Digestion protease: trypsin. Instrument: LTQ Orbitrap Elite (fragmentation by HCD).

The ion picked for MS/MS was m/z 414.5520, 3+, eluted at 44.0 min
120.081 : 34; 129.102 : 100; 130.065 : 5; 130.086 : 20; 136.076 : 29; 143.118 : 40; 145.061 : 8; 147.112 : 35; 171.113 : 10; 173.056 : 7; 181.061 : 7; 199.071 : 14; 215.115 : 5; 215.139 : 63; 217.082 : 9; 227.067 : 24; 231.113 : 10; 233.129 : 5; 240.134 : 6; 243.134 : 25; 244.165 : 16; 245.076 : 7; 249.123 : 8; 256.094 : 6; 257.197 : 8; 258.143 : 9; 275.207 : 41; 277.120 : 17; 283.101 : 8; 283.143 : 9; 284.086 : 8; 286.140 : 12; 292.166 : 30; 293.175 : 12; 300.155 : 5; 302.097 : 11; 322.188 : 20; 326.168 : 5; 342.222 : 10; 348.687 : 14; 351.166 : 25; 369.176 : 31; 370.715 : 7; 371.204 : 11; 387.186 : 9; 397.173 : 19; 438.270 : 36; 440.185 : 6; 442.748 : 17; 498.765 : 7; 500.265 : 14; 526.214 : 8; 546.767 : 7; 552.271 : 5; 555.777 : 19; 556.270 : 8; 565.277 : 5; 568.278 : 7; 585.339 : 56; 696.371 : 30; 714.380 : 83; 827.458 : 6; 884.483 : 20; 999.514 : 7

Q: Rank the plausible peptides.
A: LEDGIEFYKK (confidence 0.99)

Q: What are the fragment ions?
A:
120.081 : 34 imm. F; 129.102 : 100 y1-H2O; 130.065 : 5 ?; 130.086 : 20 y1-NH3; 136.076 : 29 imm. Y; 143.118 : 40 internal GI-CO; 145.061 : 8 internal DG-CO; 147.112 : 35 y1; 171.113 : 10 internal GI; 173.056 : 7 internal DG; 181.061 : 7 ?; 199.071 : 14 ?; 215.115 : 5 ?; 215.139 : 63 a2; 217.082 : 9 internal ED-CO; 227.067 : 24 internal ED-H2O; 231.113 : 10 ?; 233.129 : 5 ?; 240.134 : 6 ?; 243.134 : 25 b2; 244.165 : 16 ?; 245.076 : 7 internal ED; 249.123 : 8 internal EF-CO; 256.094 : 6 ?; 257.197 : 8 y2-H2O; 258.143 : 9 ?; 275.207 : 41 y2; 277.120 : 17 internal EF; 283.101 : 8 ?; 283.143 : 9 ?; 284.086 : 8 internal EDG-H2O; 286.140 : 12 internal DGI; 292.166 : 30 internal YK; 293.175 : 12 y4++; 300.155 : 5 internal GIE; 302.097 : 11 internal EDG; 322.188 : 20 ?; 326.168 : 5 ?; 342.222 : 10 ?; 348.687 : 14 y5-H2O++; 351.166 : 25 ?; 369.176 : 31 ?; 370.715 : 7 ?; 371.204 : 11 ?; 387.186 : 9 ?; 397.173 : 19 b4-H2O; 438.270 : 36 y3; 440.185 : 6 ?; 442.748 : 17 y7++; 498.765 : 7 ?; 500.265 : 14 y8++; 526.214 : 8 ?; 546.767 : 7 ?; 552.271 : 5 ?; 555.777 : 19 y9-H2O++; 556.270 : 8 y9-NH3++; 565.277 : 5 ?; 568.278 : 7 internal EFYK; 585.339 : 56 y4; 696.371 : 30 y5-H2O; 714.380 : 83 y5; 827.458 : 6 y6; 884.483 : 20 y7; 999.514 : 7 y8

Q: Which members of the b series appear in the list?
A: b2.

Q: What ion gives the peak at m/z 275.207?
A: At m/z 275.207: y2, corresponding to the last 2 residues (KK), charge 1+.